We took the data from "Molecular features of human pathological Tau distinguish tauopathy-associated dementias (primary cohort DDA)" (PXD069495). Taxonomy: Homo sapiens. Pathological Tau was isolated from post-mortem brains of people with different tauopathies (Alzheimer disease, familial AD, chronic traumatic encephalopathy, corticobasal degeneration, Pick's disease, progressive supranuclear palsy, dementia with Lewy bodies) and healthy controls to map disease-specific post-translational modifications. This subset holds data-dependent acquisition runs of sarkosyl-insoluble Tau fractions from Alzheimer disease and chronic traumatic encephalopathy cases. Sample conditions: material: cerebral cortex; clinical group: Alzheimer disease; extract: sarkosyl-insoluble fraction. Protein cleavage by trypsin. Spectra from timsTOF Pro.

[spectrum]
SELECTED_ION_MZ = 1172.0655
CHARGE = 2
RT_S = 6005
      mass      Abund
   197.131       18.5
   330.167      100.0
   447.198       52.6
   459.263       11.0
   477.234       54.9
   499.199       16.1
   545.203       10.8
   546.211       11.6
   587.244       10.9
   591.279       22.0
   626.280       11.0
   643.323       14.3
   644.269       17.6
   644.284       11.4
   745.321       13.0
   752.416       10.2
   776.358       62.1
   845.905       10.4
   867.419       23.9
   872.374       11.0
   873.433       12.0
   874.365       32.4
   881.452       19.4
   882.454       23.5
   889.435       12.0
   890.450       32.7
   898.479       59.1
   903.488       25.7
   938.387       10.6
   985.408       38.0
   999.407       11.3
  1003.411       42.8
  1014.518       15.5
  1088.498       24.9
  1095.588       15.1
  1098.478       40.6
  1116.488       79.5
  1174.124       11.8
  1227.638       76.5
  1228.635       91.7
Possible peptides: {"MYSYVTEELPQLINANFPVD": "99%"}
PTMs: none
Elemental formula: C107H159N23O34S
Bond coverage: 11 of 19
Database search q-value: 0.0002
Protein's organism: Homo sapiens
Observed mass: 2342.116 Da
Residues whose order the peaks leave open: M1-Y4, P10-L12, N14-A15, P18-D20
Fragment matches:
y3 330.167
y4 477.234
y5 591.279
y7 776.358
y8 889.435
y11 1227.638
b4 545.203
b5 644.269
b6 745.321
b7 874.365
b8 1003.411
b9 1116.488
b8-H2O 985.408
b9-H2O 1098.478
a9 1088.498
internal-NANF 447.198
y11 13C 1228.635